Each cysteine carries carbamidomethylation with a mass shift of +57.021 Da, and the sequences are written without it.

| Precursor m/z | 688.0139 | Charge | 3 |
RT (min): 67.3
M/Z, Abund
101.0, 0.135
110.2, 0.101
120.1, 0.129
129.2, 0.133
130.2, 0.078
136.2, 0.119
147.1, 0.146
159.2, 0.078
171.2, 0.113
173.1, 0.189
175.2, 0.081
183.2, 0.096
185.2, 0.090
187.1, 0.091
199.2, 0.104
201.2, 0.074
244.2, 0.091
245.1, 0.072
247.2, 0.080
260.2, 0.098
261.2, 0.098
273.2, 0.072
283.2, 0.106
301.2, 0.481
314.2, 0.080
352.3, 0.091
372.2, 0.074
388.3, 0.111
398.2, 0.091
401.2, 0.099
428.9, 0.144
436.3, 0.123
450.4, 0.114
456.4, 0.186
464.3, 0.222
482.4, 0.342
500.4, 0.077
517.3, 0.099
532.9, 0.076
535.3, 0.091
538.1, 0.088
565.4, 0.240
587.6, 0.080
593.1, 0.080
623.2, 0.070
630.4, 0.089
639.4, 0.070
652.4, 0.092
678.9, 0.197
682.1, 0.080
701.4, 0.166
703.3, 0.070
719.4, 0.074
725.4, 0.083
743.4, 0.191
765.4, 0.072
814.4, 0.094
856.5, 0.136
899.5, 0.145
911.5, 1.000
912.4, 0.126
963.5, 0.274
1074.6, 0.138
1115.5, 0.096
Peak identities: 110.2 is imm H, 171.2 is a2, 199.2 is b2, 372.2 is b7^2, 398.2 is y3, 464.3 is b9^2, 482.4 is y8^2, 517.3 is y4-H2O, 532.9 is y9^2, 535.3 is y4, 682.1 is precursor-H2O^3, 701.4 is y6-H2O, 719.4 is y6, 725.4 is b7-H2O, 743.4 is b7, 856.5 is b8, 963.5 is y8
Call: TPTDTLNLAATPM[Oxidation]LAHHIE [99%]
PTMs: oxidation on M13
Elemental formula: C89H144N24O30S
Monoisotopic mass: 2061.0201 Da
Precursor mass error: -0.1 ppm
Intensity explained: 27%
Cleavages seen: 9 of 18
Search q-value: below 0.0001
From protein: Putative virion structural protein 26 (SPN3US_0259, G5DF02)
Protein's organism: Salmonella phage
Residues the ladder does not order: T1-P2, T3-N7, P12-M13, L14-A15, H17-E19

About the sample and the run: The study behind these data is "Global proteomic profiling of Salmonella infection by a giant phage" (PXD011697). Sample: Salmonella phage SPN3US. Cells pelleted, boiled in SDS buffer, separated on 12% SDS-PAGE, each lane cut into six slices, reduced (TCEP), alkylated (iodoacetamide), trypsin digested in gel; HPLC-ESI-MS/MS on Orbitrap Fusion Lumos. Sample details: material: cells; medium: M9CA medium with glucose. The proteins had been digested by trypsin. Instrument of acquisition: Orbitrap Fusion Lumos. Fragment m/z values are accurate only to about 0.5.